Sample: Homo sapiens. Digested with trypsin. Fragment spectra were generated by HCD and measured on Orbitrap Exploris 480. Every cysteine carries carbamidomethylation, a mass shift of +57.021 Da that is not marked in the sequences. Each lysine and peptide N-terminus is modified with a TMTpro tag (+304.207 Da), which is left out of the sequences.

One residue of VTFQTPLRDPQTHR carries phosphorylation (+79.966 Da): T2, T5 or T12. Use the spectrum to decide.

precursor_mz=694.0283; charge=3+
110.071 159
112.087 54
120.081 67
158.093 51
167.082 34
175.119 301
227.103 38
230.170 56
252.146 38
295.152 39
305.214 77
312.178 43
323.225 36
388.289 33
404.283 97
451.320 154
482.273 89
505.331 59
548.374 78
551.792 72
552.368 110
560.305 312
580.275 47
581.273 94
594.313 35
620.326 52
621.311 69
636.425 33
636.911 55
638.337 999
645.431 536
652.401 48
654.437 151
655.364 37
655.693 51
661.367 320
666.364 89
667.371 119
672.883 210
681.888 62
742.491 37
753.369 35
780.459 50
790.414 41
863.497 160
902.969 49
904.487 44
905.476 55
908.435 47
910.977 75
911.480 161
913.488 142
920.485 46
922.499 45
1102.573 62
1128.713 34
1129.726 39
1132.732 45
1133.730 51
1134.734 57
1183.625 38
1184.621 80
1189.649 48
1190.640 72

The fragment evidence, b2 at 505.331, b3 at 652.401 and b4 at 780.459, agrees with T5 but not with T2. Looking at y9²⁺ at 560.305, y5 at 638.337 and y6 at 753.369, the match is with T5, not with T12. The peptide is VTFQT[+79.9663]PLRDPQTHR, with the modification on T5.

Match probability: 0.99
Matched peaks:
- 110.071: immonium H
- 112.087: immonium R-NH3
- 120.081: immonium F
- 158.093: y1-NH3
- 175.119: y1
- 295.152: y2-NH3
- 305.214: intact tag
- 312.178: y2
- 404.283: b1
- 482.273: int PLRD
- 505.331: b2
- 551.792: y9-NH3²⁺
- 560.305: y9²⁺
- 620.326: y5-H2O
- 621.311: y5-NH3
- 638.337: y5
- 652.401: b3
- 661.367: precursor-H3PO4³⁺
- 672.883: b9-H3PO4²⁺
- 753.369: y6
- 780.459: b4
- 863.497: b5-H3PO4
- 904.487: b13-H3PO4²⁺
- 1102.573: y9-NH3